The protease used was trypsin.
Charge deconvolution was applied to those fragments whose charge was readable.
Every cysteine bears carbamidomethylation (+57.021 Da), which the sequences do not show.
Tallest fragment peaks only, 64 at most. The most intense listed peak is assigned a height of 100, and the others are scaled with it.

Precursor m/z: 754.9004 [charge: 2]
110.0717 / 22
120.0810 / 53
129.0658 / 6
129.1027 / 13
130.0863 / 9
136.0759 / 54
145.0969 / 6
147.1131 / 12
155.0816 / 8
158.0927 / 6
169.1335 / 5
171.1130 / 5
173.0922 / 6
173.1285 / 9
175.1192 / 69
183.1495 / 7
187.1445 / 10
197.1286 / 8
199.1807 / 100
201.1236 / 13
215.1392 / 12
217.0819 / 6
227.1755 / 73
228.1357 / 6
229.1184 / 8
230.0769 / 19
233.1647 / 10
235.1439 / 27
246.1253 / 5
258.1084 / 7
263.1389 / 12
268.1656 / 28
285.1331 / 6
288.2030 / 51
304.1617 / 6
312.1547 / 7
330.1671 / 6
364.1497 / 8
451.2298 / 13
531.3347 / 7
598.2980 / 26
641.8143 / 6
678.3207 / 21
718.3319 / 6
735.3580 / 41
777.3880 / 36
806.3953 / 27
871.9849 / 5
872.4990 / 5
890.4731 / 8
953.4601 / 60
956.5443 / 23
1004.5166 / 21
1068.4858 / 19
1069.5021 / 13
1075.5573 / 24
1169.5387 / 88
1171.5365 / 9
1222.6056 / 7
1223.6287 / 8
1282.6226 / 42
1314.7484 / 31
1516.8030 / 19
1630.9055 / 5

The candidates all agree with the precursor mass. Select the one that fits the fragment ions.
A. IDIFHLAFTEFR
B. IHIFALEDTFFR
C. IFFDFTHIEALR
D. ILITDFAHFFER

Answer: D
In terms of matched b and y ions, the counts are 3 for A, 1 for B, 2 for C and 12 for D.

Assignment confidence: 0.99
Fragment matches: 175.1192 -> y1 | 304.1617 -> y2 | 451.2298 -> y3 | 598.2980 -> y4 | 735.3580 -> y5 | 806.3953 -> y6 | 953.4601 -> y7 | 1068.4858 -> y8 | 1169.5387 -> y9 | 1282.6226 -> y10 | 641.8143 -> y10++ | 227.1755 -> b2 | 158.0927 -> y1-NH3 | 718.3319 -> y5-NH3 | 199.1807 -> a2 | 187.1445 -> int(IT-CO) | 197.1286 -> int(IT-H2O) | 215.1392 -> int(IT) | 217.0819 -> int(TD) | 285.1331 -> int(HF) | 312.1547 -> int(ITD-H2O) | 330.1671 -> int(ITD) | 364.1497 -> int(TDF) | 110.0717 -> imm H | 120.0810 -> imm F